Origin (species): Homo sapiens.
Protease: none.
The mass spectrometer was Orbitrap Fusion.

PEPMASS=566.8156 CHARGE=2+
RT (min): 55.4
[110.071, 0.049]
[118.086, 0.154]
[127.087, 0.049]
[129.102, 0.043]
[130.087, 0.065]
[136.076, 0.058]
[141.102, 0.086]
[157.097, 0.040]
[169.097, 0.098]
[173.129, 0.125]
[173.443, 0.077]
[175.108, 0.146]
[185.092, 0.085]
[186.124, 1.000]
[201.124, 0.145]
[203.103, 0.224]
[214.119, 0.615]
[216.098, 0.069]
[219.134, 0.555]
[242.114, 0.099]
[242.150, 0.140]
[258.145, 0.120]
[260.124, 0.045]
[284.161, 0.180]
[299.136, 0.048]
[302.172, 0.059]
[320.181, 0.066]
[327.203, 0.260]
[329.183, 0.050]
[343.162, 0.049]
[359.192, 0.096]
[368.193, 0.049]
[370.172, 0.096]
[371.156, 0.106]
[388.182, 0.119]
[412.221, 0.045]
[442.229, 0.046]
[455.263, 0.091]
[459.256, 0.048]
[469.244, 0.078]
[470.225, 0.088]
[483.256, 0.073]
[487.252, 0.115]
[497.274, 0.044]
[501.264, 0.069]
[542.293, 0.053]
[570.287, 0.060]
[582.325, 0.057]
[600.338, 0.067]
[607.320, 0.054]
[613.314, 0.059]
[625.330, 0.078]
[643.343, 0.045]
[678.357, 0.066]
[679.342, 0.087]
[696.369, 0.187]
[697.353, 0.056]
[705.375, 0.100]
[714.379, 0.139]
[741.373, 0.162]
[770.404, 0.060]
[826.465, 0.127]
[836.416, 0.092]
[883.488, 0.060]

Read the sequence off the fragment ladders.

Precursor: m/z 566.8156; charge: 2+; neutral mass: 1131.617 Da.

Take water plus a proton (19.018) as the start and read the y series from the C-terminus:
y1 118.086: +99.068 = V
y2 219.134: +101.048 = T
y3 320.181: +101.047 = T
End of the y ladder to MH+: 812.44 = a gap, left open

The b-ion series, read from the N-terminus, with a start of 1.007 (one proton):
b2 214.119: +213.112 = a gap, perhaps G + R, or N + V
b3 327.203: +113.084 = L/I
b4 455.263: +128.060 = Q
b5 542.293: +87.030 = S
b6 643.343: +101.050 = T
b7 714.379: +71.036 = A

The complement of y 320.181 lies 99.07 from b 714.379: V

Combined: <gap 213.112>LQSTAVTTV. These steps give only the mass of each gap. L is written for L/I.

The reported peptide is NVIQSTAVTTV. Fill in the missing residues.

213.112 Da is NV, whose residues add up to 213.111.
Peptide mass: 1131.614 Da (calculated).

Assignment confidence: almost certain
Peak assignments: y(1) (118.086), int(TT-CO) (175.108), int(TT-H2O) (185.092), a(2) (186.124), y(2)-H2O (201.124), int(TT) (203.103), b(2) (214.119), int(QS) (216.098), y(2) (219.134), int(STA-H2O) (242.114), int(IQ) (242.150), int(STA) (260.124), y(3)-H2O (302.172), y(3) (320.181), b(3) (327.203), int(IQS) (329.183), int(STAV) (359.192), int(QSTA) (388.182), b(4) (455.263), b(5) (542.293), b(6)-H2O (625.330), b(6) (643.343), b(7)-H2O (696.369), b(7)-NH3 (697.353), b(7) (714.379)